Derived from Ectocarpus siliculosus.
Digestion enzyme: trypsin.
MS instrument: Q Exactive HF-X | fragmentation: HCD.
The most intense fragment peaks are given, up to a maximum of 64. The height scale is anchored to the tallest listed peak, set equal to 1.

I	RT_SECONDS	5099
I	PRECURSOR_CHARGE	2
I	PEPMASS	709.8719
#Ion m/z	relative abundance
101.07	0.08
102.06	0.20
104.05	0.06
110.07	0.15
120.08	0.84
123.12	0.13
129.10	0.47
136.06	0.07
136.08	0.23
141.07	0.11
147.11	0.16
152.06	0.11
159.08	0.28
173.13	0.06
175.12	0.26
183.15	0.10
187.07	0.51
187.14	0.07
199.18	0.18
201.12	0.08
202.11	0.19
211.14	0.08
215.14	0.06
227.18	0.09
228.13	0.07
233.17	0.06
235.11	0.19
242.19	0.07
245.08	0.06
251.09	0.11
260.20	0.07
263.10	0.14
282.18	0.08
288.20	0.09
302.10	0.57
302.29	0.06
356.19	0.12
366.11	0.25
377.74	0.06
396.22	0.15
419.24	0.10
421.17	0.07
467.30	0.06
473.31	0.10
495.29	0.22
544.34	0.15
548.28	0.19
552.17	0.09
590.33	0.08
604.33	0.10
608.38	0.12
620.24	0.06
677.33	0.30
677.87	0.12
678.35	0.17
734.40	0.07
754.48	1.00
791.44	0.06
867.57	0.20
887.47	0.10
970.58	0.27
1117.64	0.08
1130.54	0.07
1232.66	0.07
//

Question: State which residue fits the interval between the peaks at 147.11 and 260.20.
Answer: Gap: 113.09 | Match: leucine or isoleucine (L/I) | Residue mass: 113.08

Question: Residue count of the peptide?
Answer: Number of residues: 13.

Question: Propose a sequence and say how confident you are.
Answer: GEDFCLPIANVIK (firm)

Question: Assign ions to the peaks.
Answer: 102.06 Imm-E; 120.08 Imm-F; 129.10 y1-H2O; 147.11 y1; 159.08 a2; 183.15 int. LP-CO; 187.07 b2; 211.14 int. LP; 235.11 int. DF-CO; 242.19 y2-H2O; 245.08 int. ED; 251.09 int. FC; 260.20 y2; 263.10 int. DF; 282.18 int. PIA; 302.10 b3; 366.11 int. DFC; 377.74 y7(2+); 396.22 int. PIAN; 473.31 y4; 495.29 int. PIANV; 544.34 y5; 552.17 b5; 608.38 int. PIANVI; 754.48 y7; 867.57 y8; 970.58 y9; 1117.64 y10; 1232.66 y11

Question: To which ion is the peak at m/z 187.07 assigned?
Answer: m/z 187.07 is labelled b2, which refers to the first 2 residues (GE), charge 1+.

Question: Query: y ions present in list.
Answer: y1, y2, y4, y5, y7, y8, y9, y10 and y11.

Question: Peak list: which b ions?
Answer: b2, b3 and b5.